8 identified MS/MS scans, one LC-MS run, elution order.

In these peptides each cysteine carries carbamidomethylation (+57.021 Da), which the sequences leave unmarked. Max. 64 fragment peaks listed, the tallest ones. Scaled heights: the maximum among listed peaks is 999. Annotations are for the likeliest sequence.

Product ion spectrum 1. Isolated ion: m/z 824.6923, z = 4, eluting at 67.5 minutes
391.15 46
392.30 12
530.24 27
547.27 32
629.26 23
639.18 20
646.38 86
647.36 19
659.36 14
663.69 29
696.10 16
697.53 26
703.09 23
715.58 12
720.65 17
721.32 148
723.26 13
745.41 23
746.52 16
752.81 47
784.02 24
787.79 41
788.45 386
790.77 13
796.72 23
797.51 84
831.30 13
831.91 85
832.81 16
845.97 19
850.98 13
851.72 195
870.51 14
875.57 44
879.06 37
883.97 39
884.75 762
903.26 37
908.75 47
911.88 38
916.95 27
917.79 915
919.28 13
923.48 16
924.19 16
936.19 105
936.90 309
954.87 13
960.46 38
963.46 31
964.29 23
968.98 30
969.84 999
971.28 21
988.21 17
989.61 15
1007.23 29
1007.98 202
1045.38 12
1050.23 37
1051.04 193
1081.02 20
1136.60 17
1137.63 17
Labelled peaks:
y3 391.15
y5 547.27
y6 646.38
y7 745.41
b17^2+ 831.91
b28^3+ 936.19
y5-NH3 530.24
y6-NH3 629.26
y20-NH3^2+ or y20-H2O^2+ 1051.04
y3 M+1 392.30
y6 M+1 647.36
Best candidate: TASAHLKGGAKRVIISAPSKDAPMYVVGVNEE, 0.90

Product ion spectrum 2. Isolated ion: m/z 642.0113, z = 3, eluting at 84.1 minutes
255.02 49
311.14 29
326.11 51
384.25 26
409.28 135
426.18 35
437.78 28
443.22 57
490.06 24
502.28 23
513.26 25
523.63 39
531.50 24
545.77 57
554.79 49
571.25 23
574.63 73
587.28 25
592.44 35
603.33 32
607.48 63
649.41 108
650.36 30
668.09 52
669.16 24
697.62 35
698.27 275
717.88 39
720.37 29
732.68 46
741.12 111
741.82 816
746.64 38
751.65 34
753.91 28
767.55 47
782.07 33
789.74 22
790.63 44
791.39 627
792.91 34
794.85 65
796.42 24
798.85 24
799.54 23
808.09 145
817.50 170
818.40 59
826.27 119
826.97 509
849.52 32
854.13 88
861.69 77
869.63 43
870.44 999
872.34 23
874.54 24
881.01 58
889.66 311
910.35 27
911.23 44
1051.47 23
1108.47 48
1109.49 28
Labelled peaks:
y7 849.52
y11^2+ 649.41
y12^2+ 698.27
y13^2+ 741.82
y14^2+ 791.39
y15^2+ 826.27
y16^2+ 870.44
b5 443.22
y15-H2O^2+ 817.50
b4-H2O 326.11
b5-NH3 426.18
b6-NH3 513.26
Best candidate: NASAVSPDHPVVITKFIE, 0.90

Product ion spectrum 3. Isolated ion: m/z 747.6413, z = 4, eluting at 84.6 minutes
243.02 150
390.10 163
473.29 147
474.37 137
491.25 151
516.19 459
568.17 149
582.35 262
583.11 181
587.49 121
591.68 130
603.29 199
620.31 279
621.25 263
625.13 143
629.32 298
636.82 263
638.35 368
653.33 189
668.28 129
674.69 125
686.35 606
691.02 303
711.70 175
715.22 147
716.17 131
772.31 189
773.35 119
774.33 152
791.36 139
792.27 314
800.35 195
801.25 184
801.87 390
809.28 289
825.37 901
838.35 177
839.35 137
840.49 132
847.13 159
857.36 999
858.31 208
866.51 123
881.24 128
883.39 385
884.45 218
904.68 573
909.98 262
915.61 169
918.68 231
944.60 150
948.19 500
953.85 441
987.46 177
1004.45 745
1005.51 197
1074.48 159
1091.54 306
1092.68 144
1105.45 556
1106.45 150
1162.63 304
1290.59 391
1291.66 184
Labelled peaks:
y5 516.19
y6 587.49
y8 715.22
y9 772.31
b10^2+ 491.25
b12^2+ 591.68
b19^2+ 847.13
b22^2+ 953.85
b22-H2O^2+ or y24-H2O^2+ 944.60
y9 M+1 773.35
Best candidate: LIAAGNEKLATVPSGGAAAAAAPAAAGGAAPAAEE, 0.90

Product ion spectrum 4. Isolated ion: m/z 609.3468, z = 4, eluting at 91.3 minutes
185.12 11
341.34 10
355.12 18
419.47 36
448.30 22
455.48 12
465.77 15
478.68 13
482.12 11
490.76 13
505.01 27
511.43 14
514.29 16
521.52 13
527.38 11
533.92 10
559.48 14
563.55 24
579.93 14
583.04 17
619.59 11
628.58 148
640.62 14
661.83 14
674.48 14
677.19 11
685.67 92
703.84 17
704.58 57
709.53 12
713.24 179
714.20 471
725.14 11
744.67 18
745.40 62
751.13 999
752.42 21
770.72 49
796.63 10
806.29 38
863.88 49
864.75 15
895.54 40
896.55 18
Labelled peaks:
y7 745.40
y12^2+ 628.58
y12^3+ 419.47
y13^2+ 685.67
y14^2+ 714.20
y15^2+ 770.72
y17^2+ 863.88
y21^3+ 713.24
y22^3+ 751.13
b9 895.54
b9^2+ 448.30
b10^2+ 505.01
b9 M+1 896.55
Best candidate: ALLGRVVDALGNPIDGKGPIKTTE, 0.99

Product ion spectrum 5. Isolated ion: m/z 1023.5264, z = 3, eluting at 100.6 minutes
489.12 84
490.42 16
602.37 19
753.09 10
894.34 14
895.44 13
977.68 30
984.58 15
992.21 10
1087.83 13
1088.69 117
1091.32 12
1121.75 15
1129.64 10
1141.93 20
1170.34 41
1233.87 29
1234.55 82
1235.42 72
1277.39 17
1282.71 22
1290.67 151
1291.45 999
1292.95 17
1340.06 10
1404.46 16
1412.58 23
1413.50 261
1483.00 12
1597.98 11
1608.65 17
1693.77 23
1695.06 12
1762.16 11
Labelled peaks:
y4 489.12
b24^2+ 1234.55
b25^2+ 1290.67
b27^2+ 1412.58
y11-H2O 1291.45
Best candidate: VFGAGTAALVSPVKAINYKGTEYEIPM[+15.9949]PE, 0.90

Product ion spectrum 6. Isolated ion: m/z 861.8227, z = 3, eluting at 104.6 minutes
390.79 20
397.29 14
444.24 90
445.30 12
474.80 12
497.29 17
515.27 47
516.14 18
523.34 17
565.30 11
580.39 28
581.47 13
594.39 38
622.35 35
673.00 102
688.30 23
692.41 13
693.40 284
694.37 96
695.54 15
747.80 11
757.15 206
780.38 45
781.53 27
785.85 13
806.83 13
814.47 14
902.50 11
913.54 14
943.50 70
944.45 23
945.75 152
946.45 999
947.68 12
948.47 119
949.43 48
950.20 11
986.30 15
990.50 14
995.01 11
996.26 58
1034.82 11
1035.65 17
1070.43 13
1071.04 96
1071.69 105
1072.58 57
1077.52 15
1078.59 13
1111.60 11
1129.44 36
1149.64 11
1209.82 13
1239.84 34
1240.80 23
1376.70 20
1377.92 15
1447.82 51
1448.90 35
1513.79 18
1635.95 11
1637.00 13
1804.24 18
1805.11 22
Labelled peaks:
y4 444.24
y5 515.27
y8 780.38
y8^2+ 390.79
y10 948.47
y14^2+ 673.00
y16^2+ 757.15
y20^2+ 946.45
y24^2+ 1129.44
b7 594.39
b8 693.40
b12 1071.69
b14 1239.84
b18 1635.95
b24^2+ 1071.04
y4 M+1 445.30
y5 M+1 516.14
b8 M+1 694.37
y8 M+1 781.53
y10 M+1 949.43
b12 M+1 1072.58
b14 M+1 1240.80
b18 M+1 1637.00
Best candidate: ALAAPVAVPAPIPAPVAEPAPPAAPAKE, 0.90

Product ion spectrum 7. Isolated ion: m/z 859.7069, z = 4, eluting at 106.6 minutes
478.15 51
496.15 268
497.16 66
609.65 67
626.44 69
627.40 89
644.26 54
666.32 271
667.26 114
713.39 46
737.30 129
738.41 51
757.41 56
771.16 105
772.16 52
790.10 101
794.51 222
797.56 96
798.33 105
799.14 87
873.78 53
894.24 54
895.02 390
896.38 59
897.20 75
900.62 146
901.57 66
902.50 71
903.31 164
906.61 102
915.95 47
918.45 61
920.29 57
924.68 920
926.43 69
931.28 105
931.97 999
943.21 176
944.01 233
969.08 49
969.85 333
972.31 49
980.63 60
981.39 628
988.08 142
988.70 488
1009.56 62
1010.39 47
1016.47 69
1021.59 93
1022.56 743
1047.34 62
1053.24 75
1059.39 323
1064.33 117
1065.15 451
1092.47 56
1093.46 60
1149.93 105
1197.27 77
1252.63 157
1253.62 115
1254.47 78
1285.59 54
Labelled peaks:
y4 496.15
y6 666.32
y7 737.30
y12 1252.63
y23^3+ 797.56
b6 644.26
b9 931.28
b21^2+ 1092.47
b26^3+ 900.62
b28^3+ 943.21
y4-H2O 478.15
b7-H2O 713.39
y4 M+1 497.16
y6 M+1 667.26
y7 M+1 738.41
y12 M+1 1253.62
Best candidate: MIQTGISSIDGLNSIARGQKIPIFSAAGLPHNE, 0.99

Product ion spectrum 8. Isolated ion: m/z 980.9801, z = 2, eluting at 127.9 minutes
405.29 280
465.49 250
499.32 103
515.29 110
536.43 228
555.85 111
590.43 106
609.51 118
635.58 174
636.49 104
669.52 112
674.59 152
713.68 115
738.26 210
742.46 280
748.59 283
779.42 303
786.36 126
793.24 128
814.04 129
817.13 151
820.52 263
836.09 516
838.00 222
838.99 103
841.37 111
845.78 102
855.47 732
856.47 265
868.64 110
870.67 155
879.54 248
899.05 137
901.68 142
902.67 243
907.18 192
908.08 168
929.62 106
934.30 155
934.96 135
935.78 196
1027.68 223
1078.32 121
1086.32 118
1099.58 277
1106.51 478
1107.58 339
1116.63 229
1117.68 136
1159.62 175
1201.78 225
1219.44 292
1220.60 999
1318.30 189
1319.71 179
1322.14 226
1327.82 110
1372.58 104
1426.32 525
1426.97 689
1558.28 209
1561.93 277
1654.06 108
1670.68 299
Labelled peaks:
y4 405.29
y5 536.43
y6 635.58
y7 748.59
y9 934.30
y11 1106.51
y12 1219.44
b8 742.46
b9 855.47
b11 1027.68
b9 M+1 856.47
y11 M+1 1107.58
Best candidate: VSDVGNAVLDGADLVMLSGE, 0.90

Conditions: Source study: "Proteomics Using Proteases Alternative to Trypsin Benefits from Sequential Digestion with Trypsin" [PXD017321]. The biological material was derived from Schizosaccharomyces pombe OY26. Experimental condition: strain: oy26; material: whole cell lysate; extract: in-gel digest with GluC. The sample was digested using Glu-C. Instrument: LTQ Orbitrap Elite, CID. Low-resolution MS/MS; allow 0.5 m/z on fragment masses.